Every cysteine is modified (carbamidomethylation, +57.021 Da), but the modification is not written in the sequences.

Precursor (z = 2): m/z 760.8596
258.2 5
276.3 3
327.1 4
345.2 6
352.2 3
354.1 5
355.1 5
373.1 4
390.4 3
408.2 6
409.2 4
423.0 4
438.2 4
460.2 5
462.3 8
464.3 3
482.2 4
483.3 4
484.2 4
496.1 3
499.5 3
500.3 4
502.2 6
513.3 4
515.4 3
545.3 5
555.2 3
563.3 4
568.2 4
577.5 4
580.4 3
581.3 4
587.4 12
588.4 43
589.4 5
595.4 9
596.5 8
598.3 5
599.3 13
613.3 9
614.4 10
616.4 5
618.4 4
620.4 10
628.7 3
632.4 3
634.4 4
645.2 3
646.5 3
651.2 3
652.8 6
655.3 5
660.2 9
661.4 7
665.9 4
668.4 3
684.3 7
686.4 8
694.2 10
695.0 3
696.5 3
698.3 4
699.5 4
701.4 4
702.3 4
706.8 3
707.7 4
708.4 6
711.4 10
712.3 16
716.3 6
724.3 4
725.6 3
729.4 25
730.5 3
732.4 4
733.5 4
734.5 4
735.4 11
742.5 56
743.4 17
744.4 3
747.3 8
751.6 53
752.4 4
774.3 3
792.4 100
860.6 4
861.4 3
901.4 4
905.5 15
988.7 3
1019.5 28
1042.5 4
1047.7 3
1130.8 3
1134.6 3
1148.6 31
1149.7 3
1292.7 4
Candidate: TDGVENIGDGTSVEK - very strong
Calculated monoisotopic mass: 1519.7002 Da | Precursor error: +2.9 ppm | Intensity explained: 51% | Backbone bonds with an ion: 9 of 14 | Observed mass: 1519.705 Da
Fragment assignments: {"y2-H2O": 258.2, "y2": 276.3, "a4": 345.2, "b4": 373.1, "y4": 462.3, "b5": 502.2, "y5-H2O": 545.3, "y5": 563.3, "a6": 588.4, "b6-H2O": 598.3, "b6-NH3": 599.3, "b6": 616.4, "y6": 620.4, "b7-H2O": 711.4, "b7-NH3": 712.3, "b7": 729.4, "b7 iso1": 730.5, "y7": 735.4, "precursor-H2O++": 751.6, "y8": 792.4, "b9": 901.4, "y9": 905.5, "y10": 1019.5, "b11-NH3": 1042.5, "y11": 1148.6, "y11 iso1": 1149.7}

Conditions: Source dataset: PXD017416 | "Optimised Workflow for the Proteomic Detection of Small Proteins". Material from Bacillus subtilis subsp. subtilis str. 168 was analysed. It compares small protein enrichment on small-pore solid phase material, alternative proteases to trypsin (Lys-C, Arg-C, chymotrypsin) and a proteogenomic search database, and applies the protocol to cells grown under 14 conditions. Sample details: strain: 168 trp+; material: cells; extract: trypsin digest; method: LTQ Orbitrap Elite, CID. Digestion was done with trypsin. Frag. method: CID. Low-resolution MS/MS; allow 0.5 m/z on fragment masses.